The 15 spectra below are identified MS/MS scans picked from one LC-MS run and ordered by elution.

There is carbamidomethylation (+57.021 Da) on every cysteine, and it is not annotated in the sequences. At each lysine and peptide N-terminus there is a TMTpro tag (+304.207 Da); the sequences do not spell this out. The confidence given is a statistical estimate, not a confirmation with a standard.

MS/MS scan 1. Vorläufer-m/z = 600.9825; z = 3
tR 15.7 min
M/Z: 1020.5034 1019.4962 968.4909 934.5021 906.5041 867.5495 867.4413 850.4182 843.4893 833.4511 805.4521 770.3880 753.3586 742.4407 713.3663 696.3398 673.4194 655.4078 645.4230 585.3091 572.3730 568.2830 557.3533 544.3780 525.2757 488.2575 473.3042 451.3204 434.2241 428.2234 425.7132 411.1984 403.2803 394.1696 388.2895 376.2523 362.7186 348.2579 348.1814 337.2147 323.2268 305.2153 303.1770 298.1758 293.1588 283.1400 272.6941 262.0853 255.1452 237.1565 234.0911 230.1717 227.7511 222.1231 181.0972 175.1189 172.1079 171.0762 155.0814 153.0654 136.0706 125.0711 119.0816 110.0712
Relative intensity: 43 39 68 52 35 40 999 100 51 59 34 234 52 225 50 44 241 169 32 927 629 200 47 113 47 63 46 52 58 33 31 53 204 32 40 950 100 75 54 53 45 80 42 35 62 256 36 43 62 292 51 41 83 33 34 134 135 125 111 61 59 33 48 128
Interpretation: APVTCTPGQPGQQR
Estimated confidence: 99%
Mass error: -0.9 ppm
Cleavages seen: 12 of 13
Taxon: Homo sapiens
What each peak is: 155.0814 internal-PG, 175.1189 y1, 234.0911 internal-TC-CO, 262.0853 internal-TC, 283.1400 internal-PGQ, 293.1588 y5^2, 298.1758 internal-PVT, 303.1770 y2, 305.2153 cleaved tag, 348.2579 a1, 376.2523 b1, 411.1984 internal-QPGQ, 425.7132 y8-NH3^2, 434.2241 y8^2, 473.3042 b2, 488.2575 y4, 544.3780 a3, 568.2830 y5-NH3, 572.3730 b3, 585.3091 y5, 645.4230 a4, 655.4078 b4-H2O, 673.4194 b4, 696.3398 y6-NH3, 713.3663 y6, 753.3586 y7-NH3, 770.3880 y7, 805.4521 a5, 833.4511 b5, 850.4182 y8-NH3, 867.4413 y8, 906.5041 a6, 934.5021 b6, 968.4909 y9

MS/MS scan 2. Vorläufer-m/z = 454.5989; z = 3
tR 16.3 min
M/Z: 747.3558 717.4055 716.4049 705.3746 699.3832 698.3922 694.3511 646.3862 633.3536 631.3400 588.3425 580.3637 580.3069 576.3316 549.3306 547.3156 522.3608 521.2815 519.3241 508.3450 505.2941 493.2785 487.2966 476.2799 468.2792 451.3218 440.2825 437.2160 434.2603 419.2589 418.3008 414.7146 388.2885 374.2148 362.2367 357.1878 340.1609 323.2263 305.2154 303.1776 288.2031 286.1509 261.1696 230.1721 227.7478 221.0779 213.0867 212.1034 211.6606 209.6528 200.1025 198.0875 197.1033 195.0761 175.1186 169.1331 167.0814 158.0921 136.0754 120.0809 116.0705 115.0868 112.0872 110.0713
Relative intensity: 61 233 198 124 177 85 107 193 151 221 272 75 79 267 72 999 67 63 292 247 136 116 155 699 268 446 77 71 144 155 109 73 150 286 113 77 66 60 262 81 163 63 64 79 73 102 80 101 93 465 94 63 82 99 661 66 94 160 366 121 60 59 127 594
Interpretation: NGAVQTIAQR
Estimated confidence: 99%
Mass error: +0.1 ppm
Cleavages seen: 9 of 9
Taxon: Homo sapiens
What each peak is: 112.0872 Imm-R-NH3, 158.0921 y1-NH3, 175.1186 y1, 286.1509 y2-NH3, 303.1776 y2, 305.2154 cleaved tag, 357.1878 y3-NH3, 374.2148 y3, 419.2589 b1, 476.2799 b2, 487.2966 y4, 519.3241 a3, 547.3156 b3, 588.3425 y5, 646.3862 b4, 698.3922 y6-H2O, 699.3832 y6-NH3, 716.4049 y6

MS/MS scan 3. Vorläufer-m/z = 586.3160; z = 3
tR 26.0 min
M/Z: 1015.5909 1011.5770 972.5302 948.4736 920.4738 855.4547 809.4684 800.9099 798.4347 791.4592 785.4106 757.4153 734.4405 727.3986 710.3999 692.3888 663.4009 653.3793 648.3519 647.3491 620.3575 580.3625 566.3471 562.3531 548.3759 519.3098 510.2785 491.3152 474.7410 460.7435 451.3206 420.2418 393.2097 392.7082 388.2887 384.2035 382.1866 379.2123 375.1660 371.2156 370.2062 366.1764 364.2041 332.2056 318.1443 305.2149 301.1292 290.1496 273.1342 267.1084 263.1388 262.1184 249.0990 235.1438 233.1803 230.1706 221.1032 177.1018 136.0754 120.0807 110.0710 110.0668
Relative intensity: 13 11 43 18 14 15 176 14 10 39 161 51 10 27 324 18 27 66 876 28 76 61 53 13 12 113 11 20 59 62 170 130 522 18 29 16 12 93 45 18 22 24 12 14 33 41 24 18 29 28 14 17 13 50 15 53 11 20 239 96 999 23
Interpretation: DVEHYVGSDK
Estimated confidence: 99%
Mass error: -1.5 ppm
Cleavages seen: 9 of 9
Taxon: Homo sapiens
What each peak is: 110.0710 Imm-H, 136.0754 Imm-Y, 235.1438 internal-YV-CO, 249.0990 internal-EH-H2O, 263.1388 internal-YV, 267.1084 internal-EH, 273.1342 internal-HY-CO, 301.1292 internal-HY, 305.2149 cleaved tag, 366.1764 internal-VEH, 384.2035 b4-H2O^2, 393.2097 b4^2, 420.2418 b1, 451.3206 y1, 474.7410 b5^2, 491.3152 a2, 519.3098 b2, 566.3471 y2, 620.3575 a3, 648.3519 b3, 653.3793 y3, 692.3888 y4-H2O, 710.3999 y4, 757.4153 a4, 785.4106 b4, 791.4592 y5-H2O, 809.4684 y5, 920.4738 a5, 948.4736 b5, 972.5302 y6

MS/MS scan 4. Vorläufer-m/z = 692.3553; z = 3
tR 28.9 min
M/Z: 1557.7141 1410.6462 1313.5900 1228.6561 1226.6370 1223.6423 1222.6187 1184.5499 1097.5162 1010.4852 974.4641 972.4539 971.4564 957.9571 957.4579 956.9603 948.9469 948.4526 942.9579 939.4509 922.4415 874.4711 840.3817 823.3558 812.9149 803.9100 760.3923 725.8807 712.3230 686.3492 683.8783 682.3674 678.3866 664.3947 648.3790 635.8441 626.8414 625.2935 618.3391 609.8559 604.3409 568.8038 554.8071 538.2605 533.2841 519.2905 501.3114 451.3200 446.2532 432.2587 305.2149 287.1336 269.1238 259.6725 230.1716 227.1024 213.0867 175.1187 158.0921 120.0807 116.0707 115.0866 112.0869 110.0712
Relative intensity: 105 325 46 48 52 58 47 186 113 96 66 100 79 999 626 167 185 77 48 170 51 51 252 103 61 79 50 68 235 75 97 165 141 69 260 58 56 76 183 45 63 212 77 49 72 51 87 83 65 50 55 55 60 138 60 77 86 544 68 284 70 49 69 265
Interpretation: GRFPESSAVQSSSFER
Estimated confidence: 99%
Mass error: +1.8 ppm
Cleavages seen: 13 of 15
Taxon: Homo sapiens
What each peak is: 112.0869 Imm-R-NH3, 120.0807 Imm-F, 158.0921 y1-NH3, 175.1187 y1, 227.1024 internal-PE, 259.6725 b2^2, 287.1336 y2-NH3, 305.2149 cleaved tag, 446.2532 b5^2, 501.3114 b2-NH3, 533.2841 b7^2, 538.2605 y4, 568.8038 b8^2, 618.3391 b9^2, 625.2935 y5, 648.3790 b3-NH3, 682.3674 b10^2, 686.3492 prec-H2O^3, 712.3230 y6, 725.8807 b11^2, 760.3923 b12-H2O^2, 803.9100 b13-H2O^2, 812.9149 b13^2, 823.3558 y7-NH3, 840.3817 y7, 874.4711 b5-NH3, 939.4509 y8, 1010.4852 y9, 1097.5162 y10, 1184.5499 y11, 1313.5900 y12, 1410.6462 y13, 1557.7141 y14

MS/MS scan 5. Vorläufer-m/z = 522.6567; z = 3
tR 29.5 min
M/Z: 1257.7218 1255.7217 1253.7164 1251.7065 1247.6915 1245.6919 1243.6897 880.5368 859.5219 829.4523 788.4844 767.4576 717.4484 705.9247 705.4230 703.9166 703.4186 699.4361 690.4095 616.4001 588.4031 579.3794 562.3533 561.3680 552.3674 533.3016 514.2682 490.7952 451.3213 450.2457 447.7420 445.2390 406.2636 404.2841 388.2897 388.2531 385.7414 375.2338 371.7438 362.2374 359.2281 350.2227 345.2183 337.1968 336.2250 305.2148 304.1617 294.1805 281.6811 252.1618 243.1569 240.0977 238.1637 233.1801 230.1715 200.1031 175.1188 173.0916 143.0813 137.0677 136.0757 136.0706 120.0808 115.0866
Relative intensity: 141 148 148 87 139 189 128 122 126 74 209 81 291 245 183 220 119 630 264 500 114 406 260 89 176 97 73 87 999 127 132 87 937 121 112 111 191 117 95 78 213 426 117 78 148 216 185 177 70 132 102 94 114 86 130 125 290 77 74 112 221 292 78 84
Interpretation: TPLTAAQQK
Estimated confidence: 99%
Mass error: +3.1 ppm
Cleavages seen: 7 of 8
Taxon: Homo sapiens
What each peak is: 281.6811 y2-NH3^2, 305.2148 cleaved tag, 406.2636 b1, 451.3213 y1, 561.3680 y2-H2O, 562.3533 y2-NH3, 579.3794 y2, 588.4031 a3, 616.4001 b3, 690.4095 y3-NH3, 699.4361 b4-H2O, 717.4484 b4, 788.4844 b5, 859.5219 b6

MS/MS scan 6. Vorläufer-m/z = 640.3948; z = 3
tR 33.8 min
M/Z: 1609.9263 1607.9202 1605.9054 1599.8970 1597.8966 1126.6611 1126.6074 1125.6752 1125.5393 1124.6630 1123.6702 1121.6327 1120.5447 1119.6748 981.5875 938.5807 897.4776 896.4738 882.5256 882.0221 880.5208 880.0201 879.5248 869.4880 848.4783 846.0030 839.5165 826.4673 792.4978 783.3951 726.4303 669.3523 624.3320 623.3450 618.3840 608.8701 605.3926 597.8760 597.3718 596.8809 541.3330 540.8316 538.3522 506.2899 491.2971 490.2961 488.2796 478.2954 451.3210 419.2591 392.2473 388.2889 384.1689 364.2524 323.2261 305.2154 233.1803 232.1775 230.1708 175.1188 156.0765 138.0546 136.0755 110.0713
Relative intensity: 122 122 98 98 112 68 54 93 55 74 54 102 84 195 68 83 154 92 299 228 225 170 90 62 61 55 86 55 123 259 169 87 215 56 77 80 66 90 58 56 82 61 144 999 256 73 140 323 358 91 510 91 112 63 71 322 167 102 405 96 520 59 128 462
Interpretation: KEDVLSTSK
Estimated confidence: 90%
Mass error: +3.6 ppm
Cleavages seen: 5 of 8
Taxon: Homo sapiens
What each peak is: 305.2154 cleaved tag, 451.3210 y1, 491.2971 b3^2, 538.3522 y2, 540.8316 b4^2, 541.3330 b4^2 isotope, 597.3718 b5^2, 726.4303 y4, 839.5165 y5, 938.5807 y6, 981.5875 b3

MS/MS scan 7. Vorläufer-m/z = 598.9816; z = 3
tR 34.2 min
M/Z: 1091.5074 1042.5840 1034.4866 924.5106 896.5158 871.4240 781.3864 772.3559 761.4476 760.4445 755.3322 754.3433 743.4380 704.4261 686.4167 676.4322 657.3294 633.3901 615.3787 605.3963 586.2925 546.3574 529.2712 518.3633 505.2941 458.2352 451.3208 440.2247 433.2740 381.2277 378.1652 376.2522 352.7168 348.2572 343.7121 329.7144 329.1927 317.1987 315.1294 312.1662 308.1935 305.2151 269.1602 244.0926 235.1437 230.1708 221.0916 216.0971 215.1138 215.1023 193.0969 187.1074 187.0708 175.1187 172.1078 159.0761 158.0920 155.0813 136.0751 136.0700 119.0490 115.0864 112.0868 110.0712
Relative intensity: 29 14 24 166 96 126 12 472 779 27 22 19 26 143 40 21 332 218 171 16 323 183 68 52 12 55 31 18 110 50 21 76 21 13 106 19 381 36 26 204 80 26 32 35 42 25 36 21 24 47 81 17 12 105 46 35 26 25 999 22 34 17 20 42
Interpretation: AGLSAGYVDAGAEPGR
Estimated confidence: 99%
Mass error: -0.2 ppm
Cleavages seen: 14 of 15
Taxon: Homo sapiens
What each peak is: 112.0868 Imm-R-NH3, 136.0751 Imm-Y, 155.0813 internal-PG, 158.0920 y1-NH3, 159.0761 internal-SA, 175.1187 y1, 187.0708 internal-DA, 187.1074 internal-VD-CO, 193.0969 internal-GY-CO, 215.1023 internal-VD, 215.1138 y2-NH3, 216.0971 internal-SAG, 221.0916 internal-GY, 244.0926 internal-DAG, 305.2151 cleaved tag, 312.1662 y3-NH3, 315.1294 internal-DAGA, 329.1927 y3, 348.2572 a1, 376.2522 b1, 378.1652 y8-NH3^2, 433.2740 b2, 440.2247 y4-H2O, 458.2352 y4, 518.3633 a3, 529.2712 y5, 546.3574 b3, 586.2925 y6, 605.3963 a4, 615.3787 b4-H2O, 633.3901 b4, 657.3294 y7, 676.4322 a5, 686.4167 b5-H2O, 704.4261 b5, 743.4380 b6-H2O, 754.3433 y8-H2O, 755.3322 y8-NH3, 761.4476 b6, 772.3559 y8, 871.4240 y9, 896.5158 a7, 924.5106 b7, 1034.4866 y10, 1091.5074 y11

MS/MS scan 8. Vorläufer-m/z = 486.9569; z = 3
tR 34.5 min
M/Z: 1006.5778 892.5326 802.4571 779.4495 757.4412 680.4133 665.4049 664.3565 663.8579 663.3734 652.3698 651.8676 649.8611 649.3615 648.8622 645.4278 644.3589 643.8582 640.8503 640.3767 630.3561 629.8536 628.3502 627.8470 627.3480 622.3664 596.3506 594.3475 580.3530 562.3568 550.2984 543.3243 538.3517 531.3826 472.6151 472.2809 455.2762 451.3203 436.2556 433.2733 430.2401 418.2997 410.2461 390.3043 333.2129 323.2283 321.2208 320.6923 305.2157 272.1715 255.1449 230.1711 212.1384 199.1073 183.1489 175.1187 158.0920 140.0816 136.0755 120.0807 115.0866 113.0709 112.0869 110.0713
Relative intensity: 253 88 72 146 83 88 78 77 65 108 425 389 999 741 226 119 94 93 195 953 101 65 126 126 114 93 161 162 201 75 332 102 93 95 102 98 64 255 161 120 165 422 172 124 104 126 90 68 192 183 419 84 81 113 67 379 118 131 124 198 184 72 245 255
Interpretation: MNLRPLGTPR
Estimated confidence: 99%
Mass error: +1.9 ppm
Cleavages seen: 7 of 9
Taxon: Homo sapiens
What each peak is: 112.0869 Imm-R-NH3, 158.0920 y1-NH3, 175.1187 y1, 255.1449 y2-NH3, 272.1715 y2, 305.2157 cleaved tag, 320.6923 y6^2, 410.2461 b4^2, 430.2401 y4, 436.2556 b1, 543.3243 y5, 550.2984 b2, 594.3475 b8^2, 622.3664 y6-H2O, 640.3767 y6, 779.4495 y7-NH3, 802.4571 b4-NH3, 892.5326 y8-NH3, 1006.5778 y9-NH3

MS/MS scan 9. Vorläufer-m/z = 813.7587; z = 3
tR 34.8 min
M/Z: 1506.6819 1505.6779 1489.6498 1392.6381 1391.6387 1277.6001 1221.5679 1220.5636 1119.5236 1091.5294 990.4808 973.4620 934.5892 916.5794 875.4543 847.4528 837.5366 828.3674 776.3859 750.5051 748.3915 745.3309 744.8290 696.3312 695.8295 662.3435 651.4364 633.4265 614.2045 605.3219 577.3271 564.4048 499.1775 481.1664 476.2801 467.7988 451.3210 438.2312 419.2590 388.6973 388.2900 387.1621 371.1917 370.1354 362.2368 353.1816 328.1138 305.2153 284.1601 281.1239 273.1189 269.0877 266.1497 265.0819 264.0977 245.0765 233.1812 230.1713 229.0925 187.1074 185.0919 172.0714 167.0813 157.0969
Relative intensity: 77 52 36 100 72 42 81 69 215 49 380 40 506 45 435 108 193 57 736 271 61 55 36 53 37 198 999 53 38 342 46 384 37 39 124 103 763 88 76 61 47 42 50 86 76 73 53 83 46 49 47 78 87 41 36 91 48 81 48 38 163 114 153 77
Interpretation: GGGEGNVDETGNNPSVSLK
Estimated confidence: 99%
Mass error: +0.3 ppm
Cleavages seen: 18 of 18
Taxon: Homo sapiens
What each peak is: 157.0969 internal-PS-CO, 167.0813 internal-PS-H2O, 172.0714 internal-GN, 185.0919 internal-PS, 187.1074 internal-SV, 229.0925 internal-NN, 245.0765 internal-DE, 266.1497 internal-PSV-H2O, 273.1189 internal-TGN, 284.1601 internal-PSV, 305.2153 cleaved tag, 362.2368 b1, 371.1917 internal-PSVS, 387.1621 internal-TGNN, 419.2590 b2, 451.3210 y1, 467.7988 y6^2, 476.2801 b3, 564.4048 y2, 577.3271 a4, 605.3219 b4, 633.4265 y3-H2O, 651.4364 y3, 662.3435 b5, 748.3915 a6, 750.5051 y4, 776.3859 b6, 837.5366 y5, 875.4543 b7, 916.5794 y6-H2O, 934.5892 y6, 973.4620 b8-NH3, 990.4808 b8, 1091.5294 a9, 1119.5236 b9, 1220.5636 b10, 1221.5679 b10 isotope, 1277.6001 b11, 1391.6387 b12, 1392.6381 b12 isotope, 1505.6779 b13, 1506.6819 b13 isotope

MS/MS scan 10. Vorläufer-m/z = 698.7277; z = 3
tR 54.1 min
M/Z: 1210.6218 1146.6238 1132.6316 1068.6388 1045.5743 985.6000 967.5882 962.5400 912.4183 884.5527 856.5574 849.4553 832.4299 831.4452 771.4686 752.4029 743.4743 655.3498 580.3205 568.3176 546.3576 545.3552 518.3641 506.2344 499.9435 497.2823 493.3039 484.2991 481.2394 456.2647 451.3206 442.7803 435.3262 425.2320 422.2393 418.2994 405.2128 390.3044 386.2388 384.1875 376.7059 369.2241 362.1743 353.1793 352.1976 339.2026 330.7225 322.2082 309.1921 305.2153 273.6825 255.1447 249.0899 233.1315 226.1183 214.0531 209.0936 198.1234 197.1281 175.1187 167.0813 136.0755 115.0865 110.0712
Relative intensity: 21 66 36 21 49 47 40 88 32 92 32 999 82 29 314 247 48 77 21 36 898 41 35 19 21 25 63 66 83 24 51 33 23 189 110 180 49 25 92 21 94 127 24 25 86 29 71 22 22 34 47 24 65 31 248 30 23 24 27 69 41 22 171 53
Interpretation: LQPQITM(+15.99)IPPSAQPPR
Estimated confidence: 99%
Mass error: -0.7 ppm
Cleavages seen: 13 of 15
Taxon: Homo sapiens
What each peak is: 175.1187 y1, 198.1234 internal-QP-CO, 226.1183 internal-QP, 249.0899 internal-TM(+15.99), 255.1447 y2-NH3, 305.2153 cleaved tag, 339.2026 internal-PQI, 352.1976 y3-NH3, 353.1793 internal-PPSA, 362.1743 internal-ITM(+15.99), 369.2241 y3, 376.7059 y7^2, 384.1875 internal-PSAQ, 390.3044 a1, 418.2994 b1, 425.2320 y8^2, 481.2394 internal-PPSAQ, 497.2823 y4, 518.3641 a2, 546.3576 b2, 568.3176 y5, 655.3498 y6, 743.4743 a4, 752.4029 y7, 771.4686 b4, 831.4452 y8-H2O, 832.4299 y8-NH3, 849.4553 y8, 856.5574 a5, 884.5527 b5, 962.5400 y9, 967.5882 b6-H2O, 985.6000 b6, 1045.5743 y10-CH4SO, 1068.6388 b7-CH4SO, 1132.6316 b7, 1146.6238 y11-CH4SO, 1210.6218 y11

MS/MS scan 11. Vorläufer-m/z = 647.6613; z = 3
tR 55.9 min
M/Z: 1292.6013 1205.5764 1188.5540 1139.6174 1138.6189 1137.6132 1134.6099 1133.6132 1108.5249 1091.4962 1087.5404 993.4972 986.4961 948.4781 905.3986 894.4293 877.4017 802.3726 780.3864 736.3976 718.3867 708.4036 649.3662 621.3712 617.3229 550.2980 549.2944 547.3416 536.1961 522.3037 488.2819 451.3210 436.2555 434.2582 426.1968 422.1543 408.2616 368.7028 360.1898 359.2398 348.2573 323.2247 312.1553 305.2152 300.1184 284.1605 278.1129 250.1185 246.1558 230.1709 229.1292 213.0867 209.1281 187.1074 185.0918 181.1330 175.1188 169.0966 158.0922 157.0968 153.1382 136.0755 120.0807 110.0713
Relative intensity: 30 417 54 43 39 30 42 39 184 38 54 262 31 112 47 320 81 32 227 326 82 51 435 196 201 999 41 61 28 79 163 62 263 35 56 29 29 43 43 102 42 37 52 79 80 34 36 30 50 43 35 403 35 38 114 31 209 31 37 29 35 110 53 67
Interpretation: MNVSPDVNYEELAR
Estimated confidence: 99%
Mass error: -0.7 ppm
Cleavages seen: 13 of 13
Taxon: Homo sapiens
What each peak is: 136.0755 Imm-Y, 157.0968 internal-SP-CO, 158.0922 y1-NH3, 169.0966 internal-VS-H2O, 175.1188 y1, 185.0918 internal-SP, 187.1074 internal-VS, 213.0867 internal-PD, 229.1292 y2-NH3, 246.1558 y2, 250.1185 internal-NY-CO, 278.1129 internal-NY, 284.1605 internal-VSP, 300.1184 internal-SPD, 305.2152 cleaved tag, 312.1553 internal-PDV, 359.2398 y3, 408.2616 a1, 422.1543 internal-YEE, 426.1968 internal-PDVN, 436.2555 b1, 488.2819 y4, 522.3037 a2, 536.1961 internal-NYEE, 550.2980 b2, 617.3229 y5, 621.3712 a3, 649.3662 b3, 708.4036 a4, 718.3867 b4-H2O, 736.3976 b4, 780.3864 y6, 877.4017 y7-NH3, 894.4293 y7, 948.4781 b6, 993.4972 y8, 1091.4962 y9-NH3, 1108.5249 y9, 1188.5540 y10-NH3, 1205.5764 y10, 1292.6013 y11

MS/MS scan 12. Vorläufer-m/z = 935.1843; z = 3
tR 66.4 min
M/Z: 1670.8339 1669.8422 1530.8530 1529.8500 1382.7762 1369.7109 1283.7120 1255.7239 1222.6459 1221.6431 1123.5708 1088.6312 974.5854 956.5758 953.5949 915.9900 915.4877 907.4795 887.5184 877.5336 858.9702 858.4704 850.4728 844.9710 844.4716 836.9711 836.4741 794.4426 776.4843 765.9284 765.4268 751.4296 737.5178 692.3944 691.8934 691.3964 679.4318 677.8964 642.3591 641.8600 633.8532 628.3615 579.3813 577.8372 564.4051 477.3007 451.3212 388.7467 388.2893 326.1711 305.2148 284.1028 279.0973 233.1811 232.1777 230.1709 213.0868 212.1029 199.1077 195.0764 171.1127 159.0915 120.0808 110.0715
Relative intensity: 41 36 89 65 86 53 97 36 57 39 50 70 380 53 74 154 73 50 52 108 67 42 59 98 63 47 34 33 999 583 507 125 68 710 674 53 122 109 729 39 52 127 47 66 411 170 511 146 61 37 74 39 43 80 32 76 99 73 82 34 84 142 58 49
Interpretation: KTDNSEVFWNPTPDIK
Estimated confidence: 99%
Mass error: -2.2 ppm
Cleavages seen: 13 of 15
Taxon: Homo sapiens
What each peak is: 120.0808 Imm-F, 159.0915 Imm-W, 171.1127 internal-PT-CO, 199.1077 internal-PT, 212.1029 internal-NP, 213.0868 internal-PD, 305.2148 cleaved tag, 326.1711 internal-PDI, 388.7467 y4^2, 451.3212 y1, 477.3007 b3^2, 564.4051 y2, 577.8372 b5^2, 642.3591 b6^2, 679.4318 y3, 691.8934 b7^2, 692.3944 b7^2 isotope, 737.5178 b1, 765.4268 b8^2, 765.9284 b8^2 isotope, 776.4843 y4, 858.4704 b9^2, 858.9702 b9^2 isotope, 877.5336 y5, 915.4877 b10^2, 915.9900 b10^2 isotope, 953.5949 b3, 956.5758 y6-H2O, 974.5854 y6, 1088.6312 y7, 1255.7239 a6, 1283.7120 b6, 1382.7762 b7, 1529.8500 b8, 1530.8530 b8 isotope

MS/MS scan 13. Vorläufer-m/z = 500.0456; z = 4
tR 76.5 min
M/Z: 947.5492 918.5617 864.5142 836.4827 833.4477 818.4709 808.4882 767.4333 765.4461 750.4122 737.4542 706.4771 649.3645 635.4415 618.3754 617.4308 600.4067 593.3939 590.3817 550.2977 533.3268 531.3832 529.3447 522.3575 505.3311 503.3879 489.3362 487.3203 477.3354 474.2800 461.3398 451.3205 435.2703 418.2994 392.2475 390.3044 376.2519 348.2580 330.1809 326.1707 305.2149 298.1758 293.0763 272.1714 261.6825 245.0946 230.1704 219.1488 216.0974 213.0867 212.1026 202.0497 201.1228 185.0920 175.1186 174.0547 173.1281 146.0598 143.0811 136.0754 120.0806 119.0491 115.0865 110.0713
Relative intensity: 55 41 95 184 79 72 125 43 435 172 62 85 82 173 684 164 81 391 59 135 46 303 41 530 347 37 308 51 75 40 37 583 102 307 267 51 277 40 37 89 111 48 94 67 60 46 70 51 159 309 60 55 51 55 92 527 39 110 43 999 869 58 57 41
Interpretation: ALEFVTNPDIAAK
Estimated confidence: 99%
Mass error: +2.1 ppm
Cleavages seen: 10 of 12
Taxon: Homo sapiens
What each peak is: 115.0865 internal-AA-CO, 120.0806 Imm-F, 143.0811 internal-AA, 173.1281 internal-VT-CO, 185.0920 internal-PD-CO, 201.1228 internal-VT, 212.1026 internal-NP, 213.0867 internal-PD, 216.0974 internal-TN, 261.6825 y2^2, 305.2149 cleaved tag, 326.1707 internal-PDI, 348.2580 a1, 376.2519 b1, 451.3205 y1, 461.3398 a2, 489.3362 b2, 505.3311 y2-NH3, 522.3575 y2, 590.3817 a3, 593.3939 y3, 618.3754 b3, 706.4771 y4, 737.4542 a4, 765.4461 b4, 864.5142 b5, 918.5617 y6, 947.5492 b6-H2O

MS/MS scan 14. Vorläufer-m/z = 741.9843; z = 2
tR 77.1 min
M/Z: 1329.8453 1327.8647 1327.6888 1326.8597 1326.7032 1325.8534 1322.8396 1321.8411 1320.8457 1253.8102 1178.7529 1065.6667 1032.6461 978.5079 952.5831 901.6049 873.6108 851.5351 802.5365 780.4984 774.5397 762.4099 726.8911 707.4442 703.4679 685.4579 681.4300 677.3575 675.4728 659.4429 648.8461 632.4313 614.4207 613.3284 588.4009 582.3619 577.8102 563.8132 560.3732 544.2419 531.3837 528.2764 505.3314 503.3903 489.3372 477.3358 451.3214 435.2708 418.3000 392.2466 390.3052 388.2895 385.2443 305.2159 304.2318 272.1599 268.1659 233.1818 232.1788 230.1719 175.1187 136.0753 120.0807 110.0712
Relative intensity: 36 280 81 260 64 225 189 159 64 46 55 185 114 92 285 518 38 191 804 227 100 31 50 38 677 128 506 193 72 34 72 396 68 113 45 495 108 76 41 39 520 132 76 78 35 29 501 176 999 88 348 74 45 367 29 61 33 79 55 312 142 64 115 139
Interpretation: LITAVVMK
Estimated confidence: 99%
Mass error: +2.7 ppm
Cleavages seen: 7 of 7
Taxon: Homo sapiens
What each peak is: 272.1599 internal-TAV, 305.2159 cleaved tag, 385.2443 internal-ITAV, 390.3052 a1, 418.3000 b1, 451.3214 y1, 503.3903 a2, 531.3837 b2, 582.3619 y2, 614.4207 b3-H2O, 632.4313 b3, 675.4728 a4, 681.4300 y3, 685.4579 b4-H2O, 703.4679 b4, 774.5397 a5, 780.4984 y4, 802.5365 b5, 851.5351 y5, 873.6108 a6, 901.6049 b6, 952.5831 y6, 1032.6461 b7, 1065.6667 y7

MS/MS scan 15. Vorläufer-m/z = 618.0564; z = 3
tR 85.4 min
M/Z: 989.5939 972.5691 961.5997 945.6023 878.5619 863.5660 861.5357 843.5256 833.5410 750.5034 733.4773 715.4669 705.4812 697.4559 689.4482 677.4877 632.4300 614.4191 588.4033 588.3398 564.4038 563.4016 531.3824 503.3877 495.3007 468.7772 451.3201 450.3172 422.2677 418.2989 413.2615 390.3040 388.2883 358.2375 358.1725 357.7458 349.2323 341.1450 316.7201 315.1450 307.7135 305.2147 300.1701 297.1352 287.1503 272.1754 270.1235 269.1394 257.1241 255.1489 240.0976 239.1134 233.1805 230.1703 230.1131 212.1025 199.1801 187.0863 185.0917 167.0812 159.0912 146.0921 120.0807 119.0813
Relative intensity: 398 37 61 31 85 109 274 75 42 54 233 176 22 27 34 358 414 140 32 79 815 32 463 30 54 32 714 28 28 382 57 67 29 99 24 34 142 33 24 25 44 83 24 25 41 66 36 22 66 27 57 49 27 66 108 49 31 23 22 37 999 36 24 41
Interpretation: LITTQQWLIK
Estimated confidence: 99%
Mass error: -0.3 ppm
Cleavages seen: 9 of 9
Taxon: Homo sapiens
What each peak is: 159.0912 Imm-W, 212.1025 internal-TQ-H2O, 230.1131 internal-TQ, 257.1241 internal-QQ, 272.1754 internal-WL-CO, 287.1503 internal-QW-CO, 300.1701 internal-WL, 305.2147 cleaved tag, 315.1450 internal-QW, 358.1725 internal-TQQ, 390.3040 a1, 418.2989 b1, 451.3201 y1, 503.3877 a2, 531.3824 b2, 564.4038 y2, 614.4191 b3-H2O, 632.4300 b3, 677.4877 y3, 705.4812 a4, 715.4669 b4-H2O, 733.4773 b4, 833.5410 a5, 843.5256 b5-H2O, 861.5357 b5, 863.5660 y4, 961.5997 a6, 972.5691 b6-NH3, 989.5939 b6

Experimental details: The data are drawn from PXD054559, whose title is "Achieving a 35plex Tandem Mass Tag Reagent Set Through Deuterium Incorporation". Species: Homo sapiens. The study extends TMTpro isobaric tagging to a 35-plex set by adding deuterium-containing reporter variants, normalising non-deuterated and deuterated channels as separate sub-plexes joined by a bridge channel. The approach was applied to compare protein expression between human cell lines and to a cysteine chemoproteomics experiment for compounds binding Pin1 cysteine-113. Conditions of this sample: material: cells. The protease here was trypsin. Ion dissociation was performed by HCD.